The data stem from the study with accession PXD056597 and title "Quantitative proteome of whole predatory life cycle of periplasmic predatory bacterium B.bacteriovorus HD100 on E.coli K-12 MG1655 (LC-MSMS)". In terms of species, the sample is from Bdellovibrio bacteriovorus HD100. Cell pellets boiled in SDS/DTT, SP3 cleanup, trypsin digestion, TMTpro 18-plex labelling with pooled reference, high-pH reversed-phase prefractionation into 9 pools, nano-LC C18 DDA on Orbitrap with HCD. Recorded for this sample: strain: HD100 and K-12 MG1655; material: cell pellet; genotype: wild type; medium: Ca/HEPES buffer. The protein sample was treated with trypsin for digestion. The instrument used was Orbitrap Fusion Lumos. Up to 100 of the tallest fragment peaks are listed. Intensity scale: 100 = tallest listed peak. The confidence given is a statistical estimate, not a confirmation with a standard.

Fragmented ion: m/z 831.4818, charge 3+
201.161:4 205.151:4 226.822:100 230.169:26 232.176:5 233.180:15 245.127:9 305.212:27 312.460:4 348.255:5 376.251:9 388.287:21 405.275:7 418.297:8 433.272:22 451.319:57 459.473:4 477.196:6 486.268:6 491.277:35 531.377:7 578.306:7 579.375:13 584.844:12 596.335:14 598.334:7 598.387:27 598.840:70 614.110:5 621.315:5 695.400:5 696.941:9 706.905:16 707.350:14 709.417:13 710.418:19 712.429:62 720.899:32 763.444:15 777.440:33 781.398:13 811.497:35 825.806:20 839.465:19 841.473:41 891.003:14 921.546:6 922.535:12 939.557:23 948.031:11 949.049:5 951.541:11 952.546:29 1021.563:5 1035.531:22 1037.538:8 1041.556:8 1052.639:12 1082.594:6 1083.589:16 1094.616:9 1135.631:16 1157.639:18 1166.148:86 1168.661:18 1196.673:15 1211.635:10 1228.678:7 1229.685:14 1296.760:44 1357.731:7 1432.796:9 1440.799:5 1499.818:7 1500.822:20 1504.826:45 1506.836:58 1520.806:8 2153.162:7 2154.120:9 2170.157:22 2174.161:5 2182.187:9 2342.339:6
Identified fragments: 451.319 y1; 598.387 y2; 712.429 y3; 811.497 y4; 939.557 y5; 1052.639 y6; 1296.760 y8; 376.251 b1; 491.277 b2; 578.306 b3; 707.350 b4; 1196.673 b6; 598.840 b6 2+; 1440.799 b8; 720.899 b8 2+; 777.440 b9 2+; 841.473 b10 2+; 891.003 b11 2+; 948.031 b12 2+; 1021.563 b13 2+; 695.400 y3-NH3; 922.535 y5-NH3; 348.255 a1; 825.806 precursor-NH3 3+; 486.268 int PFIQ; 305.212 intact tag
Leading candidate: (tmtpro)-ADSEGK(tmtpro)PFIQVNFK(tmtpro)
ID confidence: 0.99
Mods: a TMTpro tag on the N-terminus, a TMTpro tag on K6 and a TMTpro tag on K14 | Chemical formula: C96[13C]21H185N21[15N]6O31 | Explained intensity: 41% | Backbone bonds with an ion: 11 of 13 | Protein: Uncharacterized protein (Bd0871, Q6MPI2) | Protein positions: 61-74 | Observed mass: 2491.424 Da
Probably co-isolated: (tmtpro)-QYLELMQK(tmtpro) (2+), giving 579.375 y2; 596.335 b2; 709.417 b3; 710.418 y3; 951.541 b5; 952.546 y5